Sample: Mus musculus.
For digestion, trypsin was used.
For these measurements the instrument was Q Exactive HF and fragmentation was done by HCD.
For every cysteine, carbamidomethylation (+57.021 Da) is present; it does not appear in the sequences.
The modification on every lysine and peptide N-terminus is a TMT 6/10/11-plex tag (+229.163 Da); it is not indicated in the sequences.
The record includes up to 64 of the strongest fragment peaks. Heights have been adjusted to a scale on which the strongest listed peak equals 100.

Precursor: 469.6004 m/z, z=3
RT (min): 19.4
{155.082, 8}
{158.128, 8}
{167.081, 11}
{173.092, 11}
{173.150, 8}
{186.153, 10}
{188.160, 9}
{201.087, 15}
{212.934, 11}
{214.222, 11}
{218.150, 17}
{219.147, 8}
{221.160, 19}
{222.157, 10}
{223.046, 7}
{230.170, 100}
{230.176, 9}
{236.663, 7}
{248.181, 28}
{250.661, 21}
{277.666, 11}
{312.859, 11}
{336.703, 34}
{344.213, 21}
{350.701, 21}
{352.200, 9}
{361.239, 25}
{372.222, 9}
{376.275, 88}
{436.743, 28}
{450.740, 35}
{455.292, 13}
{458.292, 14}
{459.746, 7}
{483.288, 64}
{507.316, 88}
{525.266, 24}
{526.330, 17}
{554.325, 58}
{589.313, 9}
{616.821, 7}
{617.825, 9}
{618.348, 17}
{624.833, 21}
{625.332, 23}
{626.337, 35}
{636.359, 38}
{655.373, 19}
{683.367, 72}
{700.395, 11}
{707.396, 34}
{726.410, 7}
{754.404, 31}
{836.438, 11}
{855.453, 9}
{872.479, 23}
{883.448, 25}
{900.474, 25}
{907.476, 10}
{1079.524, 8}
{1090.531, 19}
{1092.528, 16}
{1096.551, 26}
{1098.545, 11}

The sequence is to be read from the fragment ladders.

The precursor at m/z 469.6004 with charge 3+ has a neutral mass of 1405.779 Da.

y ladder from the C-terminus, baseline water + proton = 19.018:
y1 376.275: +357.257 = K(+229.16)
y2 507.316: +131.041 = M
y3 636.359: +129.043 = E
y4 707.396: +71.037 = A
y5 836.438: +129.042 = E
y6 907.476: +71.038 = A
MH+ exceeds the last y ion by 499.31, corresponding to a mass that would fit N + R, after taking off the terminal +229.16

Starting from a proton (1.007), the b series reads from the N-terminus:
b1 344.213: +343.206 = N with the terminal +229.16
b 700.395: +356.182 = an unassigned stretch
b 900.474: +200.079 = a mass that would fit A + E
From: last b ion; to: whole peptide (MH+ - H2O); difference: 488.30 = a mass that would fit K(+229.16) + M

The complement of y 907.476 lies 156.10 from b 344.213: R

NRAEAEMK is the matched peptide, and its calculated mass is 1405.775 Da.

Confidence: firm
Assignments: 173.092: AE-CO internal | 201.087: AE internal | 230.170: whole tag | 250.661: b2++ | 277.666: b3-NH3++ | 344.213: b1+ | 350.701: b4++ | 376.275: y1+ | 450.740: b6++ | 483.288: b2-NH3+ | 507.316: y2+ | 554.325: b3-NH3+ | 618.348: y3-H2O+ | 636.359: y3+ | 683.367: b4-NH3+ | 700.395: b4+ | 707.396: y4+ | 754.404: b5-NH3+ | 836.438: y5+ | 872.479: a6+ | 883.448: b6-NH3+ | 900.474: b6+ | 907.476: y6+